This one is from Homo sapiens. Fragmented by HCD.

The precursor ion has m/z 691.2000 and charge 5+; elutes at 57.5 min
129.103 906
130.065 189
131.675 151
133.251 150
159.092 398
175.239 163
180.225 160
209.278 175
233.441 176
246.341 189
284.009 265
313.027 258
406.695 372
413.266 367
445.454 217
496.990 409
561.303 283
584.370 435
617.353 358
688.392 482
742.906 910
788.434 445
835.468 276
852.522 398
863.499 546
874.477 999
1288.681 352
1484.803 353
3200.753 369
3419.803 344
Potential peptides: {"RGVVEKLIGLYNQKKIKPVVDSLWALEEVK": "low, 60%", "something else": "low, 40%"}
Ion assignments: 129.103 y1-H2O, 159.092 immonium W, 617.353 y5, 688.392 y6, 742.906 y13^2, 863.499 y15^2, 874.477 y7, 1288.681 y11, 1484.803 y13